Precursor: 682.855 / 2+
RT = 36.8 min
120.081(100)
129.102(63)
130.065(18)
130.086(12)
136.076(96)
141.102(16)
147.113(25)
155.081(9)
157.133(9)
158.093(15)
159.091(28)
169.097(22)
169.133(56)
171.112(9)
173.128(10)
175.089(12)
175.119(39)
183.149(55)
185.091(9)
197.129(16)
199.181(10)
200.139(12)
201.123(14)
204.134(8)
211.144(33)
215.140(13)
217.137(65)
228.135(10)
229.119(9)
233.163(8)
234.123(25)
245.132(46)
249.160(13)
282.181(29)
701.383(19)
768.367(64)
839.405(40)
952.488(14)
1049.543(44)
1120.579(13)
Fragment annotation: immonium F (120.08); immonium Y (136.08); a2 (217.14); y6 (768.37); int(PI-CO) (183.15); b2 (245.13); y9 (1049.54); y7 (839.41); y1 (175.12); int(PI) (211.14); int(API) (282.18); int(AP) (169.10); int(AP-CO) (141.10); y1-NH3 (158.09); y8 (952.49); y10 (1120.58)
Possible peptides:
* LMAPIAPFYADR | 99%
PTMs: none; Molecular formula: C64H97N15O16S; Bonds covered: 6 of 11; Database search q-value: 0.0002; Measured neutral mass: 1363.695 Da; Residues the ladder does not order: L1-M2, P7-D11

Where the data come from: Cleavage enzyme: trypsin. Fragmentation: HCD; instrument: Q Exactive HF.